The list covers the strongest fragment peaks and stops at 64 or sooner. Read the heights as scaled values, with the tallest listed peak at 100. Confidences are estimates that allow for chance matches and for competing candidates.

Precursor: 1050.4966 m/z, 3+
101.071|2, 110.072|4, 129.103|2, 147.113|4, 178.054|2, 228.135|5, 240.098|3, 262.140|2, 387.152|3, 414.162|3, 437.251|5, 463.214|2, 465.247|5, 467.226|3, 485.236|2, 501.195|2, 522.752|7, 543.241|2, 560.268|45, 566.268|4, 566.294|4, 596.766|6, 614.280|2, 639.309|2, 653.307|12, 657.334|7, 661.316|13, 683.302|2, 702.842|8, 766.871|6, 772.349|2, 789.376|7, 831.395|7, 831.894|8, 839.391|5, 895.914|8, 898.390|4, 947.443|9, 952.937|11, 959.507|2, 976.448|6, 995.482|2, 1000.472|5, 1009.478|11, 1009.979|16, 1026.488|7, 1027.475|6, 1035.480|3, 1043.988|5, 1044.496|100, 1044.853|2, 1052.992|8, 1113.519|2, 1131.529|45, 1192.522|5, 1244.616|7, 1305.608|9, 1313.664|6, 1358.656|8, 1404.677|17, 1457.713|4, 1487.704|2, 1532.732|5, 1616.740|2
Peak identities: y10 = 1044.496, y5 = 560.268, y11 = 1131.529, b13 = 1404.677, b18^2 iso1 = 1009.979, y6 = 661.316, b12^2 = 653.307, b18^2 = 1009.478, b17^2 = 952.937, b12 = 1305.608, y9 = 947.443, y13 = 1358.656, b19^2 = 1052.992, b15^2 iso1 = 831.894, b13^2 = 702.842, b16^2 = 895.914, y12 = 1244.616, y10-H2O = 1026.488, y10^2 = 522.752, b15^2 = 831.395, y7 = 789.376, b11^2 = 596.766, b14^2 = 766.871, y10-NH3 = 1027.475, b9 = 976.448, b14 = 1532.732, b8 = 839.391, b11 = 1192.522, b19-H2O^2 = 1043.988, b18-H2O^2 = 1000.472, internal VQ = 228.135, a4 = 437.251, b4 = 465.247, imm(H) = 110.072, y1 = 147.113, y11^2 = 566.268, b5 = 566.294, internal QEE = 387.152, internal PSND = 414.162, internal DLHT = 467.226, y4 = 463.214, y1-H2O = 129.103, y14 = 1487.704, y11-H2O = 1113.519, imm(Q) = 101.071, internal QEEN = 501.195, y15 = 1616.740, y5-NH3 = 543.241, y7-NH3 = 772.349, internal PGTQT = 485.236, y2 = 262.140
Hits:
1. VDLHTSGEHSELVQEENLSPGTQTPSNDK picked at isotope +1	90%
Modified residues: none; Explained intensity: 92%; Cleavages seen: 20 of 28; Protein match: Zinc finger protein 281 (ZNF281, Q9Y2X9); Location: 633-661; Measured neutral mass: 3148.468 Da (M+1 peak); Stretches of unproven order: V1-H4, S6-E8, S10-E11, G21-T22, S26-N27

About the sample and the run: The sample analysed here came from Homo sapiens. Conditions of this sample: strain: U2OS; material: cells; method: Q Exactive HF. Protease used: trypsin. Tandem mass spectra were obtained by HCD.